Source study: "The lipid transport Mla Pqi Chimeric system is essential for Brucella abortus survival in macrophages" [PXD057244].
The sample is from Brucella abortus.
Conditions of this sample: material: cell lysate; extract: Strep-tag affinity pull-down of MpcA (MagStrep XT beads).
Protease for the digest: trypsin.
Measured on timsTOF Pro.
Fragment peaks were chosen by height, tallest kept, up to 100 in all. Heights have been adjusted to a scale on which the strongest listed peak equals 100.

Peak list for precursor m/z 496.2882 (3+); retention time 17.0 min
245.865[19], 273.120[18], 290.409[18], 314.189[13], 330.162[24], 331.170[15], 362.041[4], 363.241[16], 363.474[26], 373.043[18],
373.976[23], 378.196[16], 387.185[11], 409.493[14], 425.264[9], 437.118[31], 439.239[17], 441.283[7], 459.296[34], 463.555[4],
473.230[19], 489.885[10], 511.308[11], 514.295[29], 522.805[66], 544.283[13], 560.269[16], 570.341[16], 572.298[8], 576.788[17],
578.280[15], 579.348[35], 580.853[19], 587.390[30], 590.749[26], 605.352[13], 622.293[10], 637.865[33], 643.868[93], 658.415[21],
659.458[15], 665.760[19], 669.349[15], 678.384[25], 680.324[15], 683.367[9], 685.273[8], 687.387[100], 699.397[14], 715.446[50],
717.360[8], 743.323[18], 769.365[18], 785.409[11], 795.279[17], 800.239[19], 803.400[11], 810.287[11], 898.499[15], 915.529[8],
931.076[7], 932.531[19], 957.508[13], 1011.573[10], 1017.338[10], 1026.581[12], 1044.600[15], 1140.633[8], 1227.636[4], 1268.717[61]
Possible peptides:
1. ISEILTDGAKPSKK, probability 99%
Modified residues: none
Formula: C65H115N17O22
Calculated mass: 1485.8403 Da
Matched intensity: 45%
Bond coverage: 8 of 13
From protein: Large ribosomal subunit protein bL21 (rplU, Q8VW57)
Protein's organism: Brucella abortus
Measured neutral mass: 1485.843 Da
Order taken from the database: L5-D7, P11-K14
Matched peaks: 687.387 [y13++]; 643.868 [y12++]; 522.805 [y10++]; 1268.717 [y12-H2O]; 715.446 [y7]; 579.348 [y11++]; 459.296 [y4]; 587.390 [y5]; 514.295 [y10-NH3++]; 678.384 [y13-H2O++]; 330.162 [b3]; 658.415 [y6]; 570.341 [y11-H2O++]; 1044.600 [y10]; 1026.581 [y10-H2O]; 387.185 [int. LTDG]; 441.283 [y4-H2O]